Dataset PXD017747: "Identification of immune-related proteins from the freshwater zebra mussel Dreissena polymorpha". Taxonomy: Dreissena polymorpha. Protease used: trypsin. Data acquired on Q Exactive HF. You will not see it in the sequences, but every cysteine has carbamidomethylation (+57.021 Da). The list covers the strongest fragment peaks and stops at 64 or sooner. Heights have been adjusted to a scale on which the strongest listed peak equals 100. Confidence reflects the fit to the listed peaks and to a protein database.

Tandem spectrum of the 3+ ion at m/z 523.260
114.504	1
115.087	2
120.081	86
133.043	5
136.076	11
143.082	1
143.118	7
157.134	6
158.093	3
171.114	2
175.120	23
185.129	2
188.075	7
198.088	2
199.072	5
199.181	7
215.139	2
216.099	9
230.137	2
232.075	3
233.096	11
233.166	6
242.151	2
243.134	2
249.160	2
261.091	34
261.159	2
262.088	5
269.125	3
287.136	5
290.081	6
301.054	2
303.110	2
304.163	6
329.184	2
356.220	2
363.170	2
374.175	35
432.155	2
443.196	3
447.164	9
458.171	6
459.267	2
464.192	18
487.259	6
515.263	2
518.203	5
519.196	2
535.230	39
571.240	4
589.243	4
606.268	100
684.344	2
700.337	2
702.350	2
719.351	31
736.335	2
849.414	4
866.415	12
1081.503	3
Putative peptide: MELISQFLAACER - 99%
Chemical formula: C67H110N18O21S2
Backbone bonds with an ion: 10 of 12
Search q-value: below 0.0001
Precursor neutral mass: 1566.758 Da
Residues the ladder does not order: M1-E2, S5-Q6
Peak annotations: 115.087 = int AA-CO, 120.081 = immonium F, 133.043 = immonium C(cam), 143.082 = int AA, 157.134 = int LA-CO, 158.093 = y_1-NH3, 175.120 = y_1, 185.129 = int LA, 198.088 = int SQ-H2O, 215.139 = int EL-CO, 216.099 = int SQ, 232.075 = int AC, 233.096 = a_2, 233.166 = int FL-CO, 243.134 = int EL, 261.091 = b_2, 261.159 = int FL, 262.088 = int CE-CO, 287.136 = y_2-NH3, 290.081 = int CE, 303.110 = int AAC, 304.163 = y_2, 329.184 = int ISQ, 356.220 = int ELI, 363.170 = int SQF, 374.175 = b_3, 432.155 = int AACE, 447.164 = y_3-NH3, 459.267 = a_4, 464.192 = y_3, 487.259 = b_4, 518.203 = y_4-NH3, 535.230 = y_4, 589.243 = y_5-NH3, 606.268 = y_5, 684.344 = b_6-H2O, 702.350 = b_6, 719.351 = y_6, 849.414 = b_7, 866.415 = y_7, 1081.503 = y_9